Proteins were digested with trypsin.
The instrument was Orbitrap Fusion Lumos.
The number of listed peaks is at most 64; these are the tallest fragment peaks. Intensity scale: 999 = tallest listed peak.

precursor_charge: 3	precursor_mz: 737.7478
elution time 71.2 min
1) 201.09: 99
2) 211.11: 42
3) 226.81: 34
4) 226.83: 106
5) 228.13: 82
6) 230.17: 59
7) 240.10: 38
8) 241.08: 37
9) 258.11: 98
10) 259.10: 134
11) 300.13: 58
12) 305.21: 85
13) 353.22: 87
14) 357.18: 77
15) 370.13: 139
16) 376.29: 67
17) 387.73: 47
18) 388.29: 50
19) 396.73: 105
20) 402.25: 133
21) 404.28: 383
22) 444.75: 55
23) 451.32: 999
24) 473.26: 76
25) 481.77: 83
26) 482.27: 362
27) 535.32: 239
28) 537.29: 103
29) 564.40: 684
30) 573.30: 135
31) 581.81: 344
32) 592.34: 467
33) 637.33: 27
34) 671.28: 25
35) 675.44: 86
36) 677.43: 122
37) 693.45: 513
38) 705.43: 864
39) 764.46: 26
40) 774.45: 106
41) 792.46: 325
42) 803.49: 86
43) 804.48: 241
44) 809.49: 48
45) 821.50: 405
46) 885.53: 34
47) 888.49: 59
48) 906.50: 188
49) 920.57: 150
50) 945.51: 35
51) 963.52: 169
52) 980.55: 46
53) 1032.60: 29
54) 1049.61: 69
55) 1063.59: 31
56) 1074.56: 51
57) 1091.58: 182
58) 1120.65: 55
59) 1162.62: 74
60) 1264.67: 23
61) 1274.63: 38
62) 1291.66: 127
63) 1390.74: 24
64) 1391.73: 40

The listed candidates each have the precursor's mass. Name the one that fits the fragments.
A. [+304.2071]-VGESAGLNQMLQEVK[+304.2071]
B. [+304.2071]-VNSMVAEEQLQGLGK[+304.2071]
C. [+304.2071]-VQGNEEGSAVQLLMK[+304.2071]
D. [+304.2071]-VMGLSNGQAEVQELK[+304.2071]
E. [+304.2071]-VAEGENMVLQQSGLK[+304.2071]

D, that is, [+304.2071]-VMGLSNGQAEVQELK[+304.2071].

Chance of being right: 99%
Marked peaks: 201.09 internal-AE | 228.13 internal-VQ | 240.10 internal-QE-18 | 258.11 internal-QE | 259.10 internal-SNG | 300.13 internal-NGQ | 305.21 tag ion | 357.18 internal-EVQ | 376.29 a(1) | 402.25 y(4)-18(2+) | 404.28 b(1) | 451.32 y(1) | 535.32 b(2) | 564.40 y(2) | 592.34 b(3) | 675.44 y(3)-18 | 677.43 a(4) | 693.45 y(3) | 705.43 b(4) | 764.46 a(5) | 774.45 b(5)-18 | 792.46 b(5) | 803.49 y(4)-18 | 804.48 y(4)-17 | 821.50 y(4) | 888.49 b(6)-18 | 906.50 b(6) | 920.57 y(5) | 945.51 b(7)-18 | 963.52 b(7) | 1032.60 y(6)-17 | 1049.61 y(6) | 1063.59 a(8) | 1074.56 b(8)-17 | 1091.58 b(8) | 1120.65 y(7) | 1162.62 b(9) | 1274.63 b(10)-17 | 1291.66 b(10) | 1390.74 b(11) | 1391.73 b(11)+i